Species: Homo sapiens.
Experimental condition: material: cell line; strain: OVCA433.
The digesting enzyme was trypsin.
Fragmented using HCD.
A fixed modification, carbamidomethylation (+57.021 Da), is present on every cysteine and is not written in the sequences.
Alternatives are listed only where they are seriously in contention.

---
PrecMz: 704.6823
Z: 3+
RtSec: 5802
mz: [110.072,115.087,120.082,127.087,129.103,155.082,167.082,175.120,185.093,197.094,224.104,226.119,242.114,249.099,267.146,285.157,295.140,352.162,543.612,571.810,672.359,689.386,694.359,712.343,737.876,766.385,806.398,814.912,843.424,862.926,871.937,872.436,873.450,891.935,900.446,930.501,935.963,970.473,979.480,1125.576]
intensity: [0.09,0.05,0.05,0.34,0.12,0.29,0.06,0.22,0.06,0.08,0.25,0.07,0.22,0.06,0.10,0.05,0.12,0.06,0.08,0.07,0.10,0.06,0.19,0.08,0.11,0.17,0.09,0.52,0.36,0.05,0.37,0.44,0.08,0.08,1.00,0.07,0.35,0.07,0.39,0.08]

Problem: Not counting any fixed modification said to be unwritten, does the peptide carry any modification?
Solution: No modification to report.

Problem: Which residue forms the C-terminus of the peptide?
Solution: Residue: arginine (R).

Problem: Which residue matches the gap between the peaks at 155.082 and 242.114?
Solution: A residue mass of 87.032, that of serine (S), matches the observed gap of 87.032.

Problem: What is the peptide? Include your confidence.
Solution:
#1 GPSAGGGPGSGTSPQVEWTARR, 99%

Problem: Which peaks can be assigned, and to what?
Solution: {"175.120": "y1 +R", "689.386": "y5", "571.810": "y9++", "694.359": "y12++ +GTS", "737.876": "y13++ +S", "766.385": "y14++ +G", "814.912": "y15++ +P", "843.424": "y16++ +G", "871.937": "y17++ +G", "900.446": "y18++ +G", "935.963": "y19++ +A", "979.480": "y20++ +S", "155.082": "b2 +GP", "242.114": "b3 +S", "672.359": "y5-NH3", "1125.576": "y9-NH3", "806.398": "y15-NH3++", "862.926": "y17-H2O++", "891.935": "y18-NH3++", "970.473": "y20-H2O++", "224.104": "b3-H2O", "295.140": "b4-H2O", "352.162": "b5-H2O", "127.087": "a2", "167.082": "PS-H2O internal", "185.093": "PS internal", "226.119": "PQ internal", "872.436": "y17++ isotope"}

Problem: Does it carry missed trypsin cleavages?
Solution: 1 missed: after R21.